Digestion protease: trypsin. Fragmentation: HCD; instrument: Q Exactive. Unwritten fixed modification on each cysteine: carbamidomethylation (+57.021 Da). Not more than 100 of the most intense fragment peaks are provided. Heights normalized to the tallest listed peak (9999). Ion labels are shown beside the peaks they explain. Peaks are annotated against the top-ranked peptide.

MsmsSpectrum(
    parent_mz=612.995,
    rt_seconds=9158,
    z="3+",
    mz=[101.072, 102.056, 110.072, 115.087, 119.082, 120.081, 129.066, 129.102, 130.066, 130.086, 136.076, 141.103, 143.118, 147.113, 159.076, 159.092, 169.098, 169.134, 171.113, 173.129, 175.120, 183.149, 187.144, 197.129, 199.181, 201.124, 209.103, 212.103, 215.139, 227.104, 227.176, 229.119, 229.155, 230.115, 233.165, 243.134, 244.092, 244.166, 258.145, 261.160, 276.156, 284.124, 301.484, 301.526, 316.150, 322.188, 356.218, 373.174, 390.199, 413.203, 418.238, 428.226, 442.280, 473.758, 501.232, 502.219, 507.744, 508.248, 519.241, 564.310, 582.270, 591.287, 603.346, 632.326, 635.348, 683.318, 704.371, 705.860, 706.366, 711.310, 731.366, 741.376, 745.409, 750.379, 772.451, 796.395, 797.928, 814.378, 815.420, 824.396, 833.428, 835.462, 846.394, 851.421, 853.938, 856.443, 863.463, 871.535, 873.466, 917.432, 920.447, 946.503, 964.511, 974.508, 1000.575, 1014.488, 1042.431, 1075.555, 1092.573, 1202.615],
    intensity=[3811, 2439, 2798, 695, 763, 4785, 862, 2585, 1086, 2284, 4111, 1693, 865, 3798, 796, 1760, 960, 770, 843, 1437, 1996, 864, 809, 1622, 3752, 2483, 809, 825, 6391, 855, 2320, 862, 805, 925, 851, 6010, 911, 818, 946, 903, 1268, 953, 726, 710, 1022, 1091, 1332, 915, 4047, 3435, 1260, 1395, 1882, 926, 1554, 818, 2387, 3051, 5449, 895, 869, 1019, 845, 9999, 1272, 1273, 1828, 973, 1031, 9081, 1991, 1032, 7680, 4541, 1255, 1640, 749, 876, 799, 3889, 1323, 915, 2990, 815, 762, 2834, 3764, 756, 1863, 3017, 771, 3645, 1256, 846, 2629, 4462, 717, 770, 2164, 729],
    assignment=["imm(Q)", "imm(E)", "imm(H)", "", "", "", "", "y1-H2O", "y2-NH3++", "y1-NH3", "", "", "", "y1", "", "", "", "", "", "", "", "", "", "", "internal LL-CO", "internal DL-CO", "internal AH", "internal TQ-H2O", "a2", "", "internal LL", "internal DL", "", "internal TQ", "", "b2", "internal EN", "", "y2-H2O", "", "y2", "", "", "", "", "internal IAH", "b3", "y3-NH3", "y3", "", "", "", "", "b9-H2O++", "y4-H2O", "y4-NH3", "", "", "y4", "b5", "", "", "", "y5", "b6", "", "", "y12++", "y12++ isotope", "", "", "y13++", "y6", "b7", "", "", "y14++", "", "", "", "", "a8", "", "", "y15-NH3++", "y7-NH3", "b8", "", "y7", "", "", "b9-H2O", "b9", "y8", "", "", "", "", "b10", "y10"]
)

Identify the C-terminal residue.
The residue is lysine (K).

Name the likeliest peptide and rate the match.
LEIAHADLTQLLENEK (prob. 99%)

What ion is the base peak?
The peak at m/z 632.326 comes from y5, that is, the last 5 residues (LENEK), charge 1+.

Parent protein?
Tubulin-specific chaperone A (TBCA, P80585, Gallus gallus), residues 71 to 86.

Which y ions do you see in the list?
y1, y2, y3, y4, y5, y6, y7, y8, y10, y12, y13 and y14.

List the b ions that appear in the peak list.
b2, b3, b5, b6, b7, b8, b9 and b10.